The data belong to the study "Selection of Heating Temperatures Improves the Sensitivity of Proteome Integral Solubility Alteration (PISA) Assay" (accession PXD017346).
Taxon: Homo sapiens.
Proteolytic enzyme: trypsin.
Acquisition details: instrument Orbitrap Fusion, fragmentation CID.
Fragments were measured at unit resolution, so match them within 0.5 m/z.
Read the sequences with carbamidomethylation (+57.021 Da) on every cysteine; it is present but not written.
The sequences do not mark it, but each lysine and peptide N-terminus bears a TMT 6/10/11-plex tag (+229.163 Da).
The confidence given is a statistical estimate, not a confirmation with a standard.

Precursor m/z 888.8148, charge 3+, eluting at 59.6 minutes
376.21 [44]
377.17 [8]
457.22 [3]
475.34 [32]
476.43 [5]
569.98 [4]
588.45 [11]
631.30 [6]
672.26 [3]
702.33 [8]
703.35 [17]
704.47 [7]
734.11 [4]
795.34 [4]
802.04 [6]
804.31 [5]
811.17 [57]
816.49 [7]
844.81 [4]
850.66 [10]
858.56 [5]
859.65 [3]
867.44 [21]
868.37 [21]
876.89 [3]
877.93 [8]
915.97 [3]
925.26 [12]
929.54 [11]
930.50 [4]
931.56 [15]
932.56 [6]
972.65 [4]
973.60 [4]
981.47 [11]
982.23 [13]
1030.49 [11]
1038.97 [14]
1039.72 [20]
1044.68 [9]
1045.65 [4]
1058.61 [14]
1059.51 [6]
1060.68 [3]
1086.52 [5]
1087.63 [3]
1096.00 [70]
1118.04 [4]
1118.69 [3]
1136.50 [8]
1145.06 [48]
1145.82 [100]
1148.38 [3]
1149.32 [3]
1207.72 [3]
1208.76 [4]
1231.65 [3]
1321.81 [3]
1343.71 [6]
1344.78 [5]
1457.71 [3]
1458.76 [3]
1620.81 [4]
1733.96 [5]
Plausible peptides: {"LCGAAGGLEN[Deamidated]GLNYIDLDLVK": "90%"}
Mods: deamidation on N10
Molecular formula: C112[13C]8H196N26[15N]2O37S
Calculated mass: 2663.4246 Da
Mass error: -0.8 ppm
Cleavages seen: 12 of 20
From protein: Insulin receptor substrate 1 (IRS1, P35568)
Location: 1166-1186
Observed mass: 2663.423 Da
Residues the ladder does not order: L1-A4, G6-L8, N10-L12, D16-L17
Annotation:
- y1+, 376.21
- y1+ iso1, 377.17
- y2+, 475.34
- y2+ iso1, 476.43
- y3+, 588.45
- b4+, 631.30
- b12++, 672.26
- b5+, 702.33
- y4+, 703.35
- y4+ iso1, 704.47
- b14-H2O++, 802.04
- b14++, 811.17
- b15-H2O++, 858.56
- b15++, 867.44
- y13++, 868.37
- y14++ or b16++, 925.26
- b8+, 929.54
- b8+ iso1, 930.50
- y6+, 931.56
- y6+ iso1, 932.56
- b17-H2O++, 972.65
- b17++, 981.47
- y16++, 982.23
- b18++, 1038.97
- y7+, 1044.68
- y7+ iso1, 1045.65
- b9+, 1058.61
- b9+ iso1, 1059.51
- b19-H2O++, 1086.52
- b19++, 1096.00
- b20++, 1145.06
- y8+, 1207.72
- y9+, 1321.81
- b12+, 1343.71
- b12+ iso1, 1344.78
- b13+, 1457.71
- b13+ iso1, 1458.76
- b14+, 1620.81
- b15+, 1733.96